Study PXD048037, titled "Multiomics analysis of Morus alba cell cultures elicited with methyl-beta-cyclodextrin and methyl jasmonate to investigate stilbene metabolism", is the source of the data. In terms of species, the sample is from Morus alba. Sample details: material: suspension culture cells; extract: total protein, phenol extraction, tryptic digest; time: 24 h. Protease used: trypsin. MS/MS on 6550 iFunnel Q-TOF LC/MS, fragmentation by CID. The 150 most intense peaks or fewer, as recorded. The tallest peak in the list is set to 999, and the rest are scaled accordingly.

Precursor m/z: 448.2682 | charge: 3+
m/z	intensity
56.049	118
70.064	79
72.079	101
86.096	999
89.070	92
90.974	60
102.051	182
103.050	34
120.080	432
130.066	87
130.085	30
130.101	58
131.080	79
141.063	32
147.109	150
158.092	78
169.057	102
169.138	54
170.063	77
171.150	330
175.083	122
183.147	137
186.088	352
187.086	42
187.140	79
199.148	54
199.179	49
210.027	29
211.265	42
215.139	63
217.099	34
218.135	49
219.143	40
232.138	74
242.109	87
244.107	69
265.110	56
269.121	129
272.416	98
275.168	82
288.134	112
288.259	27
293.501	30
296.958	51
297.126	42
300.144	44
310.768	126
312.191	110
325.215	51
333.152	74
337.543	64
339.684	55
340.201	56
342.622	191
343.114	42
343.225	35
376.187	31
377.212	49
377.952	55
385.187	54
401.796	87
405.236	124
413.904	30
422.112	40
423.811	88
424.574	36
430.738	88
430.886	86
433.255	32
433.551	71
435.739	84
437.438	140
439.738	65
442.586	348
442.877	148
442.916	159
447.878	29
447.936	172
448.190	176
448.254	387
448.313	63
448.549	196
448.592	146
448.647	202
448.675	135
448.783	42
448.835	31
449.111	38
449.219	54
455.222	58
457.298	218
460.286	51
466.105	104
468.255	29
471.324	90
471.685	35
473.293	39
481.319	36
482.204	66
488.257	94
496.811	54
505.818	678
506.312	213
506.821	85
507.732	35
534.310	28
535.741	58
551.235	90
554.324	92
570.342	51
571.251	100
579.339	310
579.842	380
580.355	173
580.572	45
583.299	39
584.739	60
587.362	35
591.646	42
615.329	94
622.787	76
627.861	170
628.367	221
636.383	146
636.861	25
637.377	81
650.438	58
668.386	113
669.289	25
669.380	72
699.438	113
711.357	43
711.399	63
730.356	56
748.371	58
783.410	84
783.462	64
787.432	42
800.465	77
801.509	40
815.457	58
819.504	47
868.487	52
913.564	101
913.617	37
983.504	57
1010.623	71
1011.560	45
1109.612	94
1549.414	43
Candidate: ANFPLTLDKPVK
Reliability: 85%
Modifications: none
Calculated mass: 1341.7656 Da
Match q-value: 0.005
Source protein: Polyphenol oxidase (L484_012131, W9RDC2)
Protein positions: 470-481
Observed mass: 1341.783 Da
What each peak is: 70.064 = imm(P); 72.079 = imm(V); 86.096 = imm(L/I); 120.080 = imm(F); 130.085 = y1-NH3; 158.092 = a2; 186.088 = b2; 312.191 = int PLT; 333.152 = b3; 337.543 = y9(3+); 442.586 = p-NH3(3+); 457.298 = y8(2+); 471.324 = y4; 496.811 = y9-H2O(2+); 505.818 = y9(2+); 570.342 = y10-H2O(2+); 579.339 = y10(2+); 579.842 = y10(2+) 13C; 627.861 = y11-NH3(2+); 628.367 = y11-NH3(2+) 13C; 636.383 = y11(2+); 699.438 = y6; 783.462 = y7-NH3; 913.564 = y8; 983.504 = b9-NH3; 1010.623 = y9